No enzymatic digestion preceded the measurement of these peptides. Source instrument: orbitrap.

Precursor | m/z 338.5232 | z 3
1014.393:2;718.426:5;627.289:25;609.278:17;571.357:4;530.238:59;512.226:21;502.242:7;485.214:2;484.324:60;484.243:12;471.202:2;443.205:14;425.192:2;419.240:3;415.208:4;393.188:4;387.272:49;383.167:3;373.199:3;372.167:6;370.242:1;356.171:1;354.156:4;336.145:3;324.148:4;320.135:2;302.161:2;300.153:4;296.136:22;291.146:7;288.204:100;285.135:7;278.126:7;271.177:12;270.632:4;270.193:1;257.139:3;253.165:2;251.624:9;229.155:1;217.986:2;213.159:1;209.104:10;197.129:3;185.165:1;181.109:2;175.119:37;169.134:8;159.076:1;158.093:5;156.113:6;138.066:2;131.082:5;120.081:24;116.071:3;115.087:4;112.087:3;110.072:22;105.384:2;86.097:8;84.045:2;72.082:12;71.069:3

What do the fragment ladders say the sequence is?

The precursor's neutral mass is 1012.548 Da, given m/z 338.5232 and charge 3+.

y ions read from the C-terminal end; the starting point is water plus a proton (19.018):
y1 175.119: +156.101 = R
y2 288.204: +113.085 = L/I
y3 387.272: +99.068 = V
y4 484.324: +97.052 = P
y5 571.357: +87.033 = S
y6 718.426: +147.069 = F
MH+ minus the last y ion: 295.13 = a stretch of undetermined residues

Take a proton (1.007) as the start and read the b series from the N-terminus:
b2 159.076: +158.069 = a gap, perhaps A + S, or G + T
b3 296.136: +137.060 = H
b4 443.205: +147.069 = F
b5 530.238: +87.033 = S
b6 627.289: +97.051 = P
Mass difference, last b ion to MH+ minus H2O: 368.26 = a stretch of undetermined residues

That gives [158.069 Da]HFSPVLR; these steps do not settle the rest. Each L may be isoleucine.

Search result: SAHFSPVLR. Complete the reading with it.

SA accounts for the 158.069 gap (calc. 158.069).
Peptide mass: 1012.545 Da (calculated).

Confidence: 99%
Peak labels: {"immonium V": 72.08, "immonium L/I": 86.10, "immonium H": 110.07, "immonium R-NH3": 112.09, "immonium F": 120.08, "a2": 131.08, "y1-NH3": 158.09, "b2": 159.08, "int(PV-CO)": 169.13, "y1": 175.12, "int(AH-CO)": 181.11, "int(VL-CO)": 185.17, "int(PV)": 197.13, "int(AH)": 209.10, "int(VL)": 213.16, "int(HF-CO)": 257.14, "y2-H2O": 270.19, "y2-NH3": 271.18, "b3-H2O": 278.13, "int(HF)": 285.14, "y2": 288.20, "b3": 296.14, "int(HFS-H2O)": 354.16, "int(AHF)": 356.17, "y3-NH3": 370.24, "int(HFS)": 372.17, "y3": 387.27, "a4": 415.21, "y7-H2O++": 419.24, "b4-H2O": 425.19, "b4": 443.21, "y4": 484.32, "a5": 502.24, "b5-H2O": 512.23, "b5": 530.24, "y5": 571.36, "b6-H2O": 609.28, "b6": 627.29, "y6": 718.43}